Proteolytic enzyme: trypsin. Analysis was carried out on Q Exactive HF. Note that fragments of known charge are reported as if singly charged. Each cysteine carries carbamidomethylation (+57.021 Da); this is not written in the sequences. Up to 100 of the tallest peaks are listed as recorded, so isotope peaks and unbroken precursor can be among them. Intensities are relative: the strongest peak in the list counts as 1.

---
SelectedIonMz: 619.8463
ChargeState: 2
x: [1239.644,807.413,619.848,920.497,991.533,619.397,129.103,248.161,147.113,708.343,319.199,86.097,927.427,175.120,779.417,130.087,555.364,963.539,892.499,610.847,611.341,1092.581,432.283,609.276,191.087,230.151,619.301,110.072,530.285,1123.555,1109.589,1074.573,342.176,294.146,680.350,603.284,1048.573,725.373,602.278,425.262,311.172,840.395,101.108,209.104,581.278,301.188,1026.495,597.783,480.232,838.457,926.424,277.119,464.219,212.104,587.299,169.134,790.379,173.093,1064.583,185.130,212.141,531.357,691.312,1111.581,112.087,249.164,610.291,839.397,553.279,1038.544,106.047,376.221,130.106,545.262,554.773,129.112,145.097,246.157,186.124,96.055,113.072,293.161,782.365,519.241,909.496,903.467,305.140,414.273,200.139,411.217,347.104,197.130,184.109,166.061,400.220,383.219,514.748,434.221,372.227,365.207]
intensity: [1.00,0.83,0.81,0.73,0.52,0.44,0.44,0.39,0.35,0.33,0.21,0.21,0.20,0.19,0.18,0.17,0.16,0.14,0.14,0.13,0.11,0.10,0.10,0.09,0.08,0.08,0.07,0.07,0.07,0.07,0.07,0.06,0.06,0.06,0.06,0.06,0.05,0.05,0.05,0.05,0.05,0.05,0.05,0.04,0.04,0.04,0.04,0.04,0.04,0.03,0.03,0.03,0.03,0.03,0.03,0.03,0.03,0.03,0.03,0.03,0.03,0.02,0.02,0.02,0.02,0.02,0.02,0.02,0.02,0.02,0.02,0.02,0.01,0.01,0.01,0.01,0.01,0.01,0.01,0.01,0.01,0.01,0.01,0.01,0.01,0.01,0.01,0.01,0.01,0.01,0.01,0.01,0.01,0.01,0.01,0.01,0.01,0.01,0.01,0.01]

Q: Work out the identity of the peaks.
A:
147.113: y1 +K
248.161: y2 +T
319.199: y3 +A
432.283: y4 +L
531.357: y5 +V
209.104: b2 +AH
365.207: b3 +R
480.232: b4 +D
609.276: b5 +E
305.140: b5(2+)
708.343: b6 +V
807.413: b7 +V
920.497: b8 +L
991.533: b9 +A
1092.581: b10 +T
129.103: y1-18
130.087: y1-17
230.151: y2-18
301.188: y3-18
414.273: y4-18
691.312: b6-17
790.379: b7-17
903.467: b8-17
1074.573: b10-18
581.278: a5
680.350: a6
779.417: a7
892.499: a8
963.539: a9
1064.583: a10
610.847: prec-18(2+)
619.848: prec(2+)
145.097: internal-AT-28
173.093: internal-AT
185.130: internal-LA
86.097: Imm-L/I
101.108: Imm-K
110.072: Imm-H
112.087: Imm-R-17
129.112: Imm-R
130.106: y1-18 isotope
249.164: y2 isotope

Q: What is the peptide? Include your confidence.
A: AHRDEVVLATK 99%

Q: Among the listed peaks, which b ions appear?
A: b2, b3, b4, b5, b6, b7, b8, b9 and b10.

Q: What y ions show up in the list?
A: y1, y2, y3, y4 and y5.

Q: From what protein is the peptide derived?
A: General stress protein 69 (yhdN9, A0ABY3ZC57), residues 77 to 87.